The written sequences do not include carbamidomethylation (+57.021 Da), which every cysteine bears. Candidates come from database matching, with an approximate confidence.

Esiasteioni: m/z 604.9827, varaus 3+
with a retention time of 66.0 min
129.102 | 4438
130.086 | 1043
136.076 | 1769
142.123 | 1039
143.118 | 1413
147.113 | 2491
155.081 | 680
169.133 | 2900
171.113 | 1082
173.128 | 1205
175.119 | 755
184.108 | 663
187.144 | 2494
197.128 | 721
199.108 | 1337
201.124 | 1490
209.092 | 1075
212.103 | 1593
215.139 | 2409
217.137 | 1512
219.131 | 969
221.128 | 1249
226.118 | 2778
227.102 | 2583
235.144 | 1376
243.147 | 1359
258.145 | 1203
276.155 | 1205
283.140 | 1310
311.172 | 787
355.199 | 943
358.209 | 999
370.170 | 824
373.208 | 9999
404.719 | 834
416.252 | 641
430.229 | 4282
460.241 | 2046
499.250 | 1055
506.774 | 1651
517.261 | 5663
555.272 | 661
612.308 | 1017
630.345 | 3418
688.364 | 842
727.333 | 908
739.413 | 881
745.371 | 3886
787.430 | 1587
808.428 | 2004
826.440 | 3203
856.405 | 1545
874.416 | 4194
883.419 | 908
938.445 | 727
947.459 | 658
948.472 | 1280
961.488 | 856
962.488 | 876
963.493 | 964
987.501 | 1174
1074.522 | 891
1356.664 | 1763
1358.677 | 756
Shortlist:
1. LTNKPNASIEDIGSPEK: 99%
Modifications: none
Calculated mass: 1811.9265 Da
Error: -0.1 ppm
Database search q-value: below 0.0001
Precursor neutral mass: 1811.926 Da
Stretches of unproven order: L1-T2, N3-K4, P5-A7
Identified fragments: y1 (147.113), y2 (276.155), y3 (373.208), y4 (460.241), y5 (517.261), y6 (630.345), y7 (745.371), y8 (874.416), y9 (987.501), y10 (1074.522), y13 (1356.664), b2 (215.139), b7 (739.413), b8 (826.440), y1-H2O (129.102), y1-NH3 (130.086), y2-H2O (258.145), y3-H2O (355.199), y5-H2O (499.250), y8-H2O (856.405), b2-H2O (197.128), b3-H2O (311.172), b8-H2O (808.428), b8-H2O^2+ (404.719), a2 (187.144), internal IG-CO (143.118), internal IG (171.113), internal SI-CO (173.128), internal PN-CO (184.108), internal PE-CO (199.108), internal SI (201.124), internal PE-H2O (209.092), internal PN (212.103), internal PE (227.102), internal NK (243.147), internal PNA (283.140), internal PNAS (370.170)

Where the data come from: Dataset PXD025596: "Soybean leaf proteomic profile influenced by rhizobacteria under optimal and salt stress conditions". Sample: Glycine max. Experimental condition: material: leaf; setting: growth chamber, vermiculite; time: 28 days after planting. Peptides were generated by digestion with trypsin. Recorded on Q Exactive HF.